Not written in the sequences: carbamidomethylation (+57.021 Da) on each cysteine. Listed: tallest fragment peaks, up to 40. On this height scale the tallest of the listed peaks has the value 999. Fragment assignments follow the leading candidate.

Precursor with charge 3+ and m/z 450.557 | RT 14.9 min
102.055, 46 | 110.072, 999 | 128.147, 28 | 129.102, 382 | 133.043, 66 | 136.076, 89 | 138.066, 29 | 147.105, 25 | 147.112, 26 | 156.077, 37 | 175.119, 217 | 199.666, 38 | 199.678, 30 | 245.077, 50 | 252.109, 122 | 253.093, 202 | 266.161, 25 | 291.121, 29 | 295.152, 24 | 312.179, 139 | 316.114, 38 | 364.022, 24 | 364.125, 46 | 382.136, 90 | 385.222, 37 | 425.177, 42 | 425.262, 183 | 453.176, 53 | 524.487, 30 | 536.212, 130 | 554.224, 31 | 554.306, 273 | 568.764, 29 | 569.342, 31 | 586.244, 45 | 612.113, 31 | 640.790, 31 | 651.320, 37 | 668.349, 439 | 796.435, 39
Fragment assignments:
mz,ion
102.06,imm E
110.07,imm H
175.12,y1
245.08,internal DE
253.09,b2
295.15,y2-NH3
312.18,y2
316.11,internal DEA
364.13,b3-H2O
382.14,b3
425.18,a4
425.26,y3
453.18,b4
536.21,b5-H2O
554.22,b5
554.31,y4
651.32,y5-NH3
668.35,y5
Hits:
* HDEATKNELHR (confident)
PTMs: none
Molecular formula: C55H88N20O20
Share of listed intensity explained: 71%
Backbone bonds with an ion: 9 of 10
Neutral mass: 1348.649 Da

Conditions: organism=Schistosoma mansoni. Experimental condition: material: esophageal fragment; time: adult, 45 days after mouse infection. Digestion enzyme: trypsin.